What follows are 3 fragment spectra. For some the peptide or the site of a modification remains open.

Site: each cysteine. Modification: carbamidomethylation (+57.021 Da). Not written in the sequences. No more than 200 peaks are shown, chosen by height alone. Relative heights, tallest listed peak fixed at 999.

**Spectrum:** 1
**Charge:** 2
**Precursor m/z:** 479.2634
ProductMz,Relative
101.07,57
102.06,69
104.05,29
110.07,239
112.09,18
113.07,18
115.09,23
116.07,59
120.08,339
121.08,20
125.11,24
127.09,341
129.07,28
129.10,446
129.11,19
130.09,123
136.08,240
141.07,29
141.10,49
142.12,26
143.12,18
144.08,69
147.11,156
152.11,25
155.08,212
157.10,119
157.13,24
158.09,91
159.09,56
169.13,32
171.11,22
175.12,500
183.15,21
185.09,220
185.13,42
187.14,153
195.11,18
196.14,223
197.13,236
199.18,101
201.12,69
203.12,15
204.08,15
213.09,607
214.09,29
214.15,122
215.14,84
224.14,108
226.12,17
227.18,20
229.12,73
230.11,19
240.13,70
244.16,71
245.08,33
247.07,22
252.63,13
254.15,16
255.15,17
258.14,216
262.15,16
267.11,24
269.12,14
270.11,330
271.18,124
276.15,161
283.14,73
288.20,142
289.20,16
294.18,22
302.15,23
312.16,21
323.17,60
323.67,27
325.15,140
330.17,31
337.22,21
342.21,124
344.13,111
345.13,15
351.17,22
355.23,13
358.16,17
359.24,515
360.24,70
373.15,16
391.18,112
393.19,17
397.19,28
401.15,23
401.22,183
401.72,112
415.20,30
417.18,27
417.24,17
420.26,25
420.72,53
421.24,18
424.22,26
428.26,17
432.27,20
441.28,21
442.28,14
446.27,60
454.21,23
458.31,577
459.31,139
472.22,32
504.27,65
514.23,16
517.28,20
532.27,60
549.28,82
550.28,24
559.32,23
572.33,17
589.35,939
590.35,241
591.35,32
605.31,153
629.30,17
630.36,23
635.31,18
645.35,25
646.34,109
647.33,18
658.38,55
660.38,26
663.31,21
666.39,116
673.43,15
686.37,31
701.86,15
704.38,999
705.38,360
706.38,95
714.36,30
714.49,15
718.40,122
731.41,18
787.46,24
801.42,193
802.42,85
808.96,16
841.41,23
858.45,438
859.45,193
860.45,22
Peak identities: 175.12: y1 +R, 288.20: y2 +L, 359.24: y3 +A, 458.31: y4 +V, 589.35: y5 +M, 704.38: y6 +D, 801.42: y7 +P, 401.22: y7^2, 858.45: y8 +G, 157.10: b2 +VG, 254.15: b3 +P, 158.09: y1-17, 271.18: y2-17, 342.21: y3-17, 441.28: y4-17, 572.33: y5-17, 686.37: y6-18, 420.72: y8-18^2, 351.17: b4-18, 129.10: a2, 127.09: int. GP-28, 143.12: int. VA-28, 155.08: int. GP, 157.13: int. AL-28, 171.11: int. VA, 185.09: int. PD-28, 185.13: int. AL, 213.09: int. PD, 247.07: int. DM, 270.11: int. GPD, 302.15: int. MVA, 344.13: int. PDM, 401.15: int. GPDM, 417.18: int. DMVA, 514.23: int. PDMVA, 104.05: imm M, 112.09: imm R-17, 129.11: imm R, 214.09: int. PD iso1, 345.13: int. PDM iso1, 360.24: y3 iso1, 401.72: y7^2 iso1, 459.31: y4 iso1, 590.35: y5 iso1, 705.38: y6 iso1, 706.38: y6 iso2, 802.42: y7 iso1, 859.45: y8 iso1, 860.45: y8 iso2
Interpretation: VGPDMVALR
Confidence: 99%
Intensity explained: 61%
From protein: Phospho-2-dehydro-3-deoxyheptonate aldolase (aro-6, Q7S715)

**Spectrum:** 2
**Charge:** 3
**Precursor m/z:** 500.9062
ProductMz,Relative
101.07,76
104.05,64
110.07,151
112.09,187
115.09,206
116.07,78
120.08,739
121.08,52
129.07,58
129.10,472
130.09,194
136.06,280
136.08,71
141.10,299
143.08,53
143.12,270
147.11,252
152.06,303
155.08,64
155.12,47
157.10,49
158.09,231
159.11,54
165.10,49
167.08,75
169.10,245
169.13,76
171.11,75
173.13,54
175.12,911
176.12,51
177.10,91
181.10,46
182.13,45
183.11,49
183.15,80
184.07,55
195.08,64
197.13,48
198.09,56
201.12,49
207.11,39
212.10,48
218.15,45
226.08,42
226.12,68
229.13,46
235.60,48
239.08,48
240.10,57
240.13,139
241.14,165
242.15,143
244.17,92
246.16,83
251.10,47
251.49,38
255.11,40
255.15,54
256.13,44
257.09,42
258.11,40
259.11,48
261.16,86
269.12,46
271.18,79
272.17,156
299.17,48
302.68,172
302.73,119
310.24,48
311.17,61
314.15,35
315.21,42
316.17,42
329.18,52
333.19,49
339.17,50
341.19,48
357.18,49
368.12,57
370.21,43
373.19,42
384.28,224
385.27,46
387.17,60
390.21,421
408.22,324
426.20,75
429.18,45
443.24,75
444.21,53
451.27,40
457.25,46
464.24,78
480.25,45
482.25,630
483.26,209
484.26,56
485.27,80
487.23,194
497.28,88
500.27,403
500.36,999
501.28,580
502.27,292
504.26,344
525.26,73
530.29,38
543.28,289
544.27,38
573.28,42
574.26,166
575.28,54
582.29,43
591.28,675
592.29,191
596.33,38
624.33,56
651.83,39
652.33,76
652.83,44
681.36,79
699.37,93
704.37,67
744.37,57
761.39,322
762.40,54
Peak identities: 175.12: y1 +R, 246.16: y2 +A, 333.19: y3 +S, 390.21: y4 +G, 504.26: y5 +N, 591.28: y6 +S, 704.37: y7 +L, 761.39: y8 +G, 368.12: b3 +S(ph)VT, 158.09: y1-17, 229.13: y2-17, 316.17: y3-17, 373.19: y4-17, 487.23: y5-17, 573.28: y6-18, 574.26: y6-17, 744.37: y8-17, 169.10: b2-98, 357.18: b4-98, 444.21: b5-98, 543.28: b6-98, 699.37: b8-98, 239.08: a2, 112.09: imm R-17, 176.12: y1 iso1, 592.29: y6 iso1, 762.40: y8 iso1
Interpretation: S(ph)VTSSVVGLSNGSAR
Confidence: 75%
Also possible: SVTSS(ph)VVGLSNGSAR 10%; SVT(ph)SSVVGLSNGSAR 5%; SVTS(ph)SVVGLSNGSAR 5%
The doubt is over which residue is modified.
From protein: Mannosyl-oligosaccharide glucosidase (NCU01768, Q7RU87)

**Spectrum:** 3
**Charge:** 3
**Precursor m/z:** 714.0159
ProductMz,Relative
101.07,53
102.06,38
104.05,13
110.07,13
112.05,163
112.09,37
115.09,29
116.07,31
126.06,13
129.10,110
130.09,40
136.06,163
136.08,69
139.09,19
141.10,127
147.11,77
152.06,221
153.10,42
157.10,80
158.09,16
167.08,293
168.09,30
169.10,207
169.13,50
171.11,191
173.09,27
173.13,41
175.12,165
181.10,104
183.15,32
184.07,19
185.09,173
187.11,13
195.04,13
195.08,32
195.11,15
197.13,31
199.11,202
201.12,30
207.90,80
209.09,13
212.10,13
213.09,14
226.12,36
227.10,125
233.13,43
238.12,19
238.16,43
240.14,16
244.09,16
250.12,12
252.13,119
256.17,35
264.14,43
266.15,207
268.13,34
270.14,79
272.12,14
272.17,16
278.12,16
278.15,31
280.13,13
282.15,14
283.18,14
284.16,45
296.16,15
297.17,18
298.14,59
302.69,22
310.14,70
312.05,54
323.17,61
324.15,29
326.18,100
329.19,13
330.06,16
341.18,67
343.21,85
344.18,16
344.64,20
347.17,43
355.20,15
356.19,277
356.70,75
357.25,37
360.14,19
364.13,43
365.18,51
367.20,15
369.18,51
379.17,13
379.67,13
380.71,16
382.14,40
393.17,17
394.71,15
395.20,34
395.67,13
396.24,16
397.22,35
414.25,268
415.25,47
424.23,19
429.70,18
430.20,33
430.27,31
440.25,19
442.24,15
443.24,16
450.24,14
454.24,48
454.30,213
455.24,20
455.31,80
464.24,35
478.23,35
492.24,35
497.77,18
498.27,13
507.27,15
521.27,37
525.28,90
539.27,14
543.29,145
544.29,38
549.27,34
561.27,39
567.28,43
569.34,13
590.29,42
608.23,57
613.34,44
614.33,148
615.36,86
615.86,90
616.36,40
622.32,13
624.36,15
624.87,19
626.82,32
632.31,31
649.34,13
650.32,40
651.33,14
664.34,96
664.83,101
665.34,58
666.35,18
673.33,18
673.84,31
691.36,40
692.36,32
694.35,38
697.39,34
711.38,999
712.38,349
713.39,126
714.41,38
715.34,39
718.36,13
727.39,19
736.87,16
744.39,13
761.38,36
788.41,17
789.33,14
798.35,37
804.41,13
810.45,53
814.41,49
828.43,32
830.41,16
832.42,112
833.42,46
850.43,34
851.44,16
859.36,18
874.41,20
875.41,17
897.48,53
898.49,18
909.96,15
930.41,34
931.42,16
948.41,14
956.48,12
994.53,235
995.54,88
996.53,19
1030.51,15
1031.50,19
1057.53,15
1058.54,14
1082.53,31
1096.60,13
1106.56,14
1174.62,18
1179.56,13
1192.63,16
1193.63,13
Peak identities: 175.12: y1 +R, 343.21: y3 +PA, 414.25: y4 +A, 543.29: y5 +E, 614.33: y6 +A, 711.38: y7 +P, 356.19: y7^2, 810.45: y8 +V, 897.48: y9 +S, 994.53: y10 +P, 497.77: y10^2, 1192.63: y12 +PT, 201.12: b2 +VT, 382.14: b3 +T(ph), 608.23: b5 +PE, 948.41: b9, 158.09: y1-17, 326.18: y3-17, 396.24: y4-18, 397.22: y4-17, 525.28: y5-18, 694.35: y7-17, 1174.62: y12-18, 284.16: b3-98, 364.13: b3-18, 859.36: b8-18, 850.43: b9-98, 173.13: a2, 240.14: int. APA, 252.13: int. PAT-18, 270.14: int. PAT, 272.12: int. AEA, 278.15: int. PTP-18, 280.13: int. EPA-18, 296.16: int. PTP, 298.14: int. EPA, 324.15: int. PEP, 341.18: int. PATA, 367.20: int. APTP, 369.18: int. PAEA, 395.20: int. PEPA, 567.28: int. PEPATA, 102.06: imm E, 112.09: imm R-17, 356.70: y7^2 iso1, 415.25: y4 iso1, 498.27: y10^2 iso1, 544.29: y5 iso1, 712.38: y7 iso1, 713.39: y7 iso2, 898.49: y9 iso1, 995.54: y10 iso1, 1193.63: y12 iso1
Interpretation: VTT(ph)PEPATAPTPSVPAEAPAR
Confidence: 90%
Also possible: VT(ph)TPEPATAPTPSVPAEAPAR 5%
The doubt is over which residue is modified.
Intensity explained: 41%
From protein: Exocyst complex component Sec3 (NCU09869, V5IM27)

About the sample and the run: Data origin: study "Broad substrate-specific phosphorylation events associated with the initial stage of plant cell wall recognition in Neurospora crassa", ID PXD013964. Source species: Neurospora crassa. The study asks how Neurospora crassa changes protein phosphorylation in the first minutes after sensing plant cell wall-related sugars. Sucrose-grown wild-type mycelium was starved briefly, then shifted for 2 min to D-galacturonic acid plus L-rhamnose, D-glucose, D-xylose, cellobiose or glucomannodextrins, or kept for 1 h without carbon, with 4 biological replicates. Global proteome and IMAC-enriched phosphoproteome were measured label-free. Peptides were generated by digestion with trypsin. Tandem mass spectra were obtained on Q Exactive.